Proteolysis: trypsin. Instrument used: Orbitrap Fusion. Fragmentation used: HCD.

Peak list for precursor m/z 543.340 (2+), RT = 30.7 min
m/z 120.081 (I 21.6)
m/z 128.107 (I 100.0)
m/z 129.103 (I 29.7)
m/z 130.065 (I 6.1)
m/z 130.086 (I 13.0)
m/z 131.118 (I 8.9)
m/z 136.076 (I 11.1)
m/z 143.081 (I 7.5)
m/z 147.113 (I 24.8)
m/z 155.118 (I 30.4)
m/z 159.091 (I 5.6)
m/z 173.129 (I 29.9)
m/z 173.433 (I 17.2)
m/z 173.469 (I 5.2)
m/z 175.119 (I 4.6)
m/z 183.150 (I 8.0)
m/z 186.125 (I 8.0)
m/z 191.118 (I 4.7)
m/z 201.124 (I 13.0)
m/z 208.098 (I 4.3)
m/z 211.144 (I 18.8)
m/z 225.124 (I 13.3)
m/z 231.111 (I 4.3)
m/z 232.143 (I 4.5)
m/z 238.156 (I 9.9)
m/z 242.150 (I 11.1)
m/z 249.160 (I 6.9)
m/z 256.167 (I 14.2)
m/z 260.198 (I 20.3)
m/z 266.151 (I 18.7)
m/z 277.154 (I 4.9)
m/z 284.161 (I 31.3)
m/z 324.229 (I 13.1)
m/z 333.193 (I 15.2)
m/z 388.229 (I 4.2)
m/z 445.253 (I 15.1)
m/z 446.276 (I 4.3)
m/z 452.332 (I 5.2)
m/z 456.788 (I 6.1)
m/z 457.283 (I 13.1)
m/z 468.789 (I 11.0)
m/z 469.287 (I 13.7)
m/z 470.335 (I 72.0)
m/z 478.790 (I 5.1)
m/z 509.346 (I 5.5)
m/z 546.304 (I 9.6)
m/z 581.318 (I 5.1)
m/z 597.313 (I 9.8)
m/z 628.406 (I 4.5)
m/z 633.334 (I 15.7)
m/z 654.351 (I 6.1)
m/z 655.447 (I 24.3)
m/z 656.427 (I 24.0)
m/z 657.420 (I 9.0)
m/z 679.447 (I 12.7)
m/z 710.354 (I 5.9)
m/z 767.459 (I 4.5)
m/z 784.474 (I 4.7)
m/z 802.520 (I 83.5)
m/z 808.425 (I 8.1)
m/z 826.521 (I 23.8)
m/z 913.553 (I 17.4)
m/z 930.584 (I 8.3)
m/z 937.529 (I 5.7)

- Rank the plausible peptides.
  (ac)-IQFGKPIIK 90%

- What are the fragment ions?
  128.107 = a(1), 802.520 = y(7), 470.335 = y(4), 284.161 = b(2), 129.103 = y(1)-H2O, 147.113 = y(1), 655.447 = y(6), 120.081 = imm. F, 260.198 = y(2), 211.144 = int PI, 266.151 = b(2)-H2O, 913.553 = y(8)-NH3, 333.193 = int FGK, 256.167 = a(2), 324.229 = int PII, 457.283 = y(8)-NH3^2, 130.086 = y(1)-NH3, 930.584 = y(8), 183.150 = int PI-CO, 186.125 = int GK

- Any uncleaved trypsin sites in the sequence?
  No site was missed.

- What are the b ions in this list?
  b2.